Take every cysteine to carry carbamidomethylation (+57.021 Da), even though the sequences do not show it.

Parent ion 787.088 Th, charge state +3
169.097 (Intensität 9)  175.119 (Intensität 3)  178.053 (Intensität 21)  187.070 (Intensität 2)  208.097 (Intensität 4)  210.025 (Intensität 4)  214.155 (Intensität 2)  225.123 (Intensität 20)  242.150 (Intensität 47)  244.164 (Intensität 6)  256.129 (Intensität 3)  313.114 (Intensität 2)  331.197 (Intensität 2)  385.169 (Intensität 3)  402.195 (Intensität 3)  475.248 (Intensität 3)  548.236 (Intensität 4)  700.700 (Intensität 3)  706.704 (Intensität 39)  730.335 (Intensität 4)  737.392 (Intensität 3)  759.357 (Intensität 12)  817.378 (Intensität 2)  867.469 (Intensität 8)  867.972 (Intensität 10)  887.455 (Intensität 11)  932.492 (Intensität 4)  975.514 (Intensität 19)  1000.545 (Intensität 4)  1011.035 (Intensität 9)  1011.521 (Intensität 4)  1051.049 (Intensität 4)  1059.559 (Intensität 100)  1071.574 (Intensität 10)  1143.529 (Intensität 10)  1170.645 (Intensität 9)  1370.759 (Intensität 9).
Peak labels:
244.164 → y(2)
331.197 → y(3)
759.357 → y(7)
887.455 → y(8)
1000.545 → y(9)
1071.574 → y(10)
1170.645 → y(11)
1370.759 → y(13)
867.469 → y(16)++
975.514 → y(18)++
1011.035 → y(19)++
1059.559 → y(20)++
706.704 → y(20)+++
242.150 → b(2)
1051.049 → y(20)-NH3++
225.123 → b(2)-NH3
214.155 → a(2)
169.097 → int. PA
256.129 → int. PAS
385.169 → int. PASE
548.236 → int. PASEY
867.972 → y(16)++ iso1
Peptide call: LQPASEYTVSLVAIKGNQESPK
Confidence: very strong
Modified residues: none; Chemical formula: C104H171N27O35; Intensity explained: 83%; Neutral mass: 2358.242 Da; Peptide ends: one end was not made by the enzyme; Order not shown by the fragments: L1-Q2, S5-E6, Y7-V9, S10-L11, G16-E19, P21-K22

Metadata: Source species: Homo sapiens. Proteins reduced with DTT, alkylated with iodoacetamide, trypsin digested in solution or in gel; C18 desalting; reverse-phase nanoLC on a Reprosil capillary; Q Exactive Plus or HF, positive mode, top 10 or top 18 HCD; MaxQuant or Andromeda search with lysine oxidation as a variable modification. For digestion, trypsin was used. Peptide fragmentation: HCD.